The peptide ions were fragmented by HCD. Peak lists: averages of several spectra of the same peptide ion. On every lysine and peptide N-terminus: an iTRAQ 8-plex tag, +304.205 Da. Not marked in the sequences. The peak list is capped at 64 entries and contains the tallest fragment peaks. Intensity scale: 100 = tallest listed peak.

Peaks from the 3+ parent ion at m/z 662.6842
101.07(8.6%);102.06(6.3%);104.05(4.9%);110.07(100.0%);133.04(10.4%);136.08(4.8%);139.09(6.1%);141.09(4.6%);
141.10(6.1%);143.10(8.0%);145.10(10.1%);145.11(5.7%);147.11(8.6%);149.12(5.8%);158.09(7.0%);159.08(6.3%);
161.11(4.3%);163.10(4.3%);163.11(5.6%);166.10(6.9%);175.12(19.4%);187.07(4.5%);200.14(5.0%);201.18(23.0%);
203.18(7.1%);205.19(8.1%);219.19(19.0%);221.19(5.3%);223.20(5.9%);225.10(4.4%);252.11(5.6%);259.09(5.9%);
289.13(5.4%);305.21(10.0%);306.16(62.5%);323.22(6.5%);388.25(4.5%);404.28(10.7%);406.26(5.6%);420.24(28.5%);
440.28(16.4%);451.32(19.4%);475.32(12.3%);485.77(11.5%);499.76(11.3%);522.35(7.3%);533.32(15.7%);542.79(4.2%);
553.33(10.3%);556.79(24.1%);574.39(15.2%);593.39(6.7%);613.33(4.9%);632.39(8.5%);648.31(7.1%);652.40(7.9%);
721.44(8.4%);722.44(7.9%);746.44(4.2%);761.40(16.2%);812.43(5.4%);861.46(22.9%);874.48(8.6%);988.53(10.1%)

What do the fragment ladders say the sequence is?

The precursor at m/z 662.6842 with charge 3+ has a neutral mass of 1985.031 Da.

y series from the C-terminal end, starting value H2O + H+ (19.018):
y1 175.12: +156.10 = R
y2 306.16: +131.04 = M
y ion 648.31: +342.15 = a stretch that the mass alone does not identify
y ion 761.40: +113.09 = L/I
y ion 874.48: +113.08 = L/I
y ion 988.53: +114.05 = N
Delta mass, final y ion to intact peptide (MH+): 997.51 = a stretch that the mass alone does not identify

b series from the N-terminal end, starting value H+ (1.007):
b1 420.24: +419.23 = D with the terminal +304.21
b2 533.32: +113.08 = L/I
b3 632.39: +99.07 = V
b4 746.44: +114.05 = N
b5 861.46: +115.02 = D

The complement of y 988.53 lies 137.06 from b 861.46: H

From these steps alone: DLVNDHNLL(342.15 Da)MR. Any L could be I.

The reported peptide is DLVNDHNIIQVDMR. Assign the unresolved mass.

QVD weighs 342.154, for the gap of 342.15.
Calculated mass 1985.031 Da; observed 1985.031 Da.

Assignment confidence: 99%
Fragment assignments:
| m/z | ion |
|---|---|
| 101.07 | Imm-Q |
| 104.05 | Imm-M |
| 110.07 | Imm-H |
| 158.09 | y1-NH3 |
| 175.12 | y1 |
| 252.11 | int HN |
| 289.13 | y2-NH3 |
| 305.21 | intact tag |
| 306.16 | y2 |
| 420.24 | b1 |
| 485.77 | y8-H2O(2+) |
| 499.76 | b6(2+) |
| 533.32 | b2 |
| 556.79 | b7(2+) |
| 613.33 | b8(2+) |
| 632.39 | b3 |
| 648.31 | y5 |
| 746.44 | b4 |
| 761.40 | y6 |
| 861.46 | b5 |
| 874.48 | y7 |
| 988.53 | y8 |